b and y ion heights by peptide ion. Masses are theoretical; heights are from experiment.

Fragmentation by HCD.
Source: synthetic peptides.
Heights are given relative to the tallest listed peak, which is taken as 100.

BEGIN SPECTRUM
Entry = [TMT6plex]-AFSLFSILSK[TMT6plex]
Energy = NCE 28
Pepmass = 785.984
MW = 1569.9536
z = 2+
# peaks
301.207  79 (b1)
376.276  71 (y1)
448.276  55 (b2)
463.308  90 (y2)
535.308  57 (b3)
576.392  91 (y3)
648.392  80 (b4)
689.476  36 (y4)
776.508  96 (y5)
795.460  73 (b5)
882.492  56 (b6)
923.576  100 (y6)
995.576  49 (b7)
1036.660  34 (y7)
1108.660  55 (b8)
1123.692  57 (y8)
1195.692  22 (b9)
1270.761  62 (y9)
END SPECTRUM

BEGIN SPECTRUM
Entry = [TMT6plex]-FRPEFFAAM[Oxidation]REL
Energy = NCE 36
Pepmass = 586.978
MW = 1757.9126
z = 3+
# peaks
267.173  37 (b2 2+)
377.239  5 (b1)
380.221  68 (b4 2+)
417.246  21 (y3)
453.755  21 (b5 2+)
527.290  32 (b6 2+)
533.340  11 (b2)
562.808  74 (b7 2+)
564.281  5 (y4)
598.327  100 (b8 2+)
635.318  16 (y5)
671.844  16 (b9 2+)
706.355  21 (y6)
853.424  16 (y7)
1000.492  5 (y8)
END SPECTRUM

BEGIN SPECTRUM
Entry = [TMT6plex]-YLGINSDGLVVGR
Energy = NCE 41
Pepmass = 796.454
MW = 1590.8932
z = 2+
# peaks
175.119  36 (y1)
232.140  13 (y2)
331.209  10 (y3)
393.234  59 (b1)
430.277  6 (y4)
506.318  21 (b2)
543.361  2 (y5)
563.339  37 (b3)
600.383  100 (y6)
676.423  20 (b4)
715.410  4 (y7)
790.466  12 (b5)
802.442  5 (y8)
877.498  3 (b6)
916.485  9 (y9)
992.525  14 (b7)
1029.569  2 (y10)
1049.547  26 (b8)
1086.590  14 (y11)
1162.631  8 (b9)
1199.674  10 (y12)
1261.699  2 (b10)
END SPECTRUM

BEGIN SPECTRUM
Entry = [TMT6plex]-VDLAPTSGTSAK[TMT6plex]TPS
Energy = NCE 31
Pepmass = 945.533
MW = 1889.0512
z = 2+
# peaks
203.103  4 (y2)
304.150  3 (y3)
329.239  27 (b1)
444.266  76 (b2)
557.350  50 (b3)
628.387  100 (b4)
631.843  3 (y11 2+)
661.408  10 (y4)
725.440  2 (b5)
732.445  6 (y5)
793.961  39 (b12 2+)
819.477  7 (y6)
826.487  4 (b6)
844.485  54 (b13 2+)
913.519  9 (b7)
920.525  3 (y7)
977.547  7 (y8)
1064.578  5 (y9)
1071.588  3 (b9)
1262.679  32 (y11)
1333.716  7 (y12)
1446.800  3 (y13)
END SPECTRUM

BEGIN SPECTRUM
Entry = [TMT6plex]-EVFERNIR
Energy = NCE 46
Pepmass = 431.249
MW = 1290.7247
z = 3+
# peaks
175.119  51 (y1)
279.677  6 (y4 2+)
288.203  12 (y2)
344.198  1 (y5 2+)
359.213  100 (b1)
402.246  14 (y3)
417.733  3 (y6 2+)
445.750  7 (b5 2+)
458.281  42 (b2)
467.267  4 (y7 2+)
502.772  3 (b6 2+)
605.350  12 (b3)
734.392  6 (b4)
END SPECTRUM

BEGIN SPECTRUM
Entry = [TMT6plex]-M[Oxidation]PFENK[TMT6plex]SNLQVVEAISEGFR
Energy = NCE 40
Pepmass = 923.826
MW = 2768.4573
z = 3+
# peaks
175.119  74 (y1)
322.187  7 (y2)
377.206  45 (b1)
379.209  100 (y3)
508.251  15 (y4)
595.283  40 (y5)
611.339  6 (b6 2+)
654.855  3 (b7 2+)
708.367  23 (y6)
711.876  10 (b8 2+)
750.369  5 (b4)
768.418  6 (b9 2+)
779.405  84 (y7)
832.448  17 (b10 2+)
881.982  8 (b11 2+)
908.447  56 (y8)
931.516  4 (b12 2+)
953.533  12 (y15 2+)
1007.516  74 (y9)
1010.555  19 (y16 2+)
1031.556  5 (b14 2+)
1075.076  12 (y17 2+)
1106.584  56 (y10)
1131.614  9 (b16 2+)
1148.610  10 (y18 2+)
1196.135  13 (b17 2+)
1197.137  53 (y19 2+)
1224.646  4 (b18 2+)
1234.643  45 (y11)
1347.727  25 (y12)
1461.770  20 (y13)
1548.802  27 (y14)
END SPECTRUM

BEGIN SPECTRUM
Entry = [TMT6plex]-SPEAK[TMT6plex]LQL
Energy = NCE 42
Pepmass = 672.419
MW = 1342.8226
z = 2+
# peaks
132.102  1 (y1)
260.160  2 (y2)
317.202  100 (b1)
414.255  2 (b2)
486.300  27 (b5 2+)
514.321  2 (y7 2+)
542.842  14 (b6 2+)
543.298  29 (b3)
606.871  11 (b7 2+)
614.335  21 (b4)
730.502  10 (y4)
801.540  12 (y5)
930.582  8 (y6)
971.593  1 (b5)
1027.635  26 (y7)
END SPECTRUM

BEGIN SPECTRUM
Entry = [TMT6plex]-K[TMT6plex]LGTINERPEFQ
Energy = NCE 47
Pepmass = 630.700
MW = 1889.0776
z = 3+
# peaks
147.076  86 (y1)
294.145  54 (y2)
294.218  49 (b1 2+)
350.760  19 (b2 2+)
379.270  41 (b3 2+)
429.794  100 (b4 2+)
486.336  39 (b5 2+)
520.240  32 (y4)
543.358  66 (b6 2+)
587.428  31 (b1)
607.879  31 (b7 2+)
676.341  27 (y5)
757.534  11 (b3)
805.384  9 (y6)
858.581  11 (b4)
919.427  13 (y7)
1032.511  7 (y8)
1190.580  12 (y10)
1303.664  13 (y11)
END SPECTRUM

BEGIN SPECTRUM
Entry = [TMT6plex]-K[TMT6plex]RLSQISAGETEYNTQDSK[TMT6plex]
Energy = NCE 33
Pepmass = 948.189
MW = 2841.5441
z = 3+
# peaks
376.276  19 (y1)
463.308  100 (y2)
536.356  7 (b5 2+)
578.335  27 (y3)
592.898  12 (b6 2+)
636.414  11 (b7 2+)
671.932  12 (b8 2+)
700.443  10 (b9 2+)
706.393  19 (y4)
764.964  50 (b10 2+)
807.441  27 (y5)
815.488  11 (b11 2+)
880.009  62 (b12 2+)
921.484  28 (y6)
961.541  26 (b13 2+)
1018.562  35 (b14 2+)
1069.086  12 (b15 2+)
1084.547  27 (y7)
1133.116  7 (b16 2+)
1190.629  74 (b17 2+)
1213.590  8 (y8)
1314.637  13 (y9)
END SPECTRUM

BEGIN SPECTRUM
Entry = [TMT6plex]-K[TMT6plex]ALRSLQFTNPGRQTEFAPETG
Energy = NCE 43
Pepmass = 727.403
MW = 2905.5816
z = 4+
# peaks
177.087  79 (y2)
294.218  9 (b1 2+)
386.278  7 (b3 2+)
403.182  32 (y4)
464.329  18 (b4 2+)
501.985  12 (b9 3+)
540.000  12 (b10 3+)
564.387  13 (b6 2+)
587.428  18 (b1)
628.416  31 (b7 2+)
643.391  25 (b13 3+)
686.078  7 (b14 3+)
701.950  7 (b8 2+)
752.474  17 (b9 2+)
762.774  100 (b16 3+)
809.496  74 (b10 2+)
811.797  47 (b17 3+)
835.476  9 (b18 3+)
886.533  10 (b12 2+)
1143.658  8 (b16 2+)
END SPECTRUM

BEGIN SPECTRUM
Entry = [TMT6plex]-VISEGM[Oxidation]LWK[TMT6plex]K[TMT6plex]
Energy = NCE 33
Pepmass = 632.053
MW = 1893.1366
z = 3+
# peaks
329.239  100 (b1)
367.270  11 (y2 2+)
376.276  56 (y1)
442.323  46 (b2)
460.310  34 (y3 2+)
516.852  32 (y4 2+)
529.355  14 (b3)
590.370  6 (y5 2+)
618.881  35 (y6 2+)
658.397  31 (b4)
683.402  6 (y7 2+)
715.419  14 (b5)
726.918  27 (y8 2+)
733.534  22 (y2)
759.941  17 (b9 2+)
783.460  45 (y9 2+)
862.454  10 (b6)
919.613  9 (y3)
975.538  7 (b7)
END SPECTRUM

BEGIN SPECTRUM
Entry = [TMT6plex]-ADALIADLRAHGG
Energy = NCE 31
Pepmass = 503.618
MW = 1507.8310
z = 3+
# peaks
133.061  5 (y2)
305.675  32 (y6 2+)
398.707  16 (y8 2+)
416.234  11 (b2)
455.249  11 (y9 2+)
487.271  84 (b3)
497.258  5 (y5)
584.848  11 (b9 2+)
600.355  100 (b4)
610.342  26 (y6)
620.367  21 (b10 2+)
688.896  11 (b11 2+)
713.440  16 (b5)
725.369  21 (y7)
796.406  42 (y8)
899.504  16 (b7)
909.490  5 (y9)
END SPECTRUM

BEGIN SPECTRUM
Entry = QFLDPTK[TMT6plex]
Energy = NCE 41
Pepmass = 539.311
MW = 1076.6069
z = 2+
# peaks
276.134  9 (b2)
376.276  40 (y1)
389.218  5 (b3)
477.323  28 (y2)
574.376  100 (y3)
689.403  10 (y4)
802.487  4 (y5)
END SPECTRUM

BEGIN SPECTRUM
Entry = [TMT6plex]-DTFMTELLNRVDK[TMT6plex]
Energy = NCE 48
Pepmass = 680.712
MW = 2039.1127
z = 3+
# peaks
345.197  75 (b1)
373.740  5 (y4 2+)
376.276  100 (y1)
430.761  4 (y5 2+)
446.245  50 (b2)
487.303  4 (y6 2+)
491.303  38 (y2)
543.845  9 (y7 2+)
590.371  28 (y3)
593.313  66 (b3)
608.367  2 (y8 2+)
658.890  2 (y9 2+)
724.354  39 (b4)
725.882  3 (b10 2+)
797.945  1 (y11 2+)
825.401  22 (b5)
832.929  3 (b12 2+)
848.469  4 (y12 2+)
860.515  1 (y5)
954.444  36 (b6)
973.599  2 (y6)
1067.528  8 (b7)
1086.683  3 (y7)
1180.612  2 (b8)
1294.655  3 (b9)
1316.774  2 (y9)
END SPECTRUM